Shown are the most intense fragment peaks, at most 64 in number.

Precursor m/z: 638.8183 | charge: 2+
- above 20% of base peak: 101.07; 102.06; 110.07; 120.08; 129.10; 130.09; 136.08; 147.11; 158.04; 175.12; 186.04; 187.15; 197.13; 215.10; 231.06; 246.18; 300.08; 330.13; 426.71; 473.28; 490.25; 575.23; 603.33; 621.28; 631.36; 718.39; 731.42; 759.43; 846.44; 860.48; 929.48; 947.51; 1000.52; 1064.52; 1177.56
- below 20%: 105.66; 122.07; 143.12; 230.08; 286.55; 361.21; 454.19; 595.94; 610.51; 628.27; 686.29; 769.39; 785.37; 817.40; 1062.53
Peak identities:
- 102.06: imm E
- 129.10: y1-H2O
- 130.09: y1-NH3
- 147.11: y1
- 215.10: b2
- 246.18: y2
- 330.13: b3
- 361.21: y3
- 490.25: y4
- 575.23: b6
- 603.33: y5
- 759.43: y7
- 860.48: y8
- 947.51: y9
- 1062.53: y10
- 1177.56: y11
Plausible peptides:
- VN(+0.98)DSTGVIEDVK, almost certain, 99%
Mods: deamidation on N2; Molecular formula: C53H89N13O23; Calculated mass: 1275.6194 Da; Intensity explained: 43%; Cleavages seen: 11 of 11; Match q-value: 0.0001; Species: Saccharomyces cerevisiae

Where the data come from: Sample from Saccharomyces cerevisiae. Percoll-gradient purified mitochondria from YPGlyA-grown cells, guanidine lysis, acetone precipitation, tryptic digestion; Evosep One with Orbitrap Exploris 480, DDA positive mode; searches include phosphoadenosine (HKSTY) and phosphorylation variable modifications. Sample details: material: mitochondria; genotype: wild type; method: Orbitrap Exploris 480, DDA positive mode. Proteins were proteolysed with trypsin. Fragmented by HCD.